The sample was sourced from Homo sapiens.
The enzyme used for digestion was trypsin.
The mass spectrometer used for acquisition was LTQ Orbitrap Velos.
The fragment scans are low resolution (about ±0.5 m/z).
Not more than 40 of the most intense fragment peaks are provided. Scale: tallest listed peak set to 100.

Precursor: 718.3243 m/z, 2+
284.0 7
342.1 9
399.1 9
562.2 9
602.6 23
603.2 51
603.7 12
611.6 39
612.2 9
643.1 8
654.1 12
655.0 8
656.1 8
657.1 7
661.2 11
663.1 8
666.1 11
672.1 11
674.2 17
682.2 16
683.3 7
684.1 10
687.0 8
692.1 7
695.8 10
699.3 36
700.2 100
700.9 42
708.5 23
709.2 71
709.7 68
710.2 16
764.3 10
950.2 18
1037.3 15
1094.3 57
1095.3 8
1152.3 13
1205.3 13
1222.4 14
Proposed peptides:
1. NVQGSGETTYDHK (99%)
Formula: C59H90N18O24
Monoisotopic mass: 1434.6375 Da
Mass error: -2.4 ppm
Intensity explained: 43%
Source protein: Apolipoprotein B-100 (APOB, P04114)
Location: 1403-1415
Protein's organism: Homo sapiens
Observed mass: 1434.634 Da
Specificity: one end was not made by the enzyme
Residues whose order the peaks leave open: G4-S5, G6-E7, Y10-D11, H12-K13
Annotation: 284.0 -> y2 | 342.1 -> b3 | 399.1 -> y3 or b4 | 562.2 -> y4 | 602.6 -> y11-H2O++ | 611.6 -> y11++ | 654.1 -> b7-H2O | 661.2 -> y12++ | 663.1 -> y5 | 672.1 -> b7 | 709.2 -> p-H2O++ | 764.3 -> y6 | 950.2 -> y8 | 1037.3 -> y9 or b10 | 1094.3 -> y10 | 1095.3 -> y10 13C | 1152.3 -> b11 | 1205.3 -> y11-NH3 | 1222.4 -> y11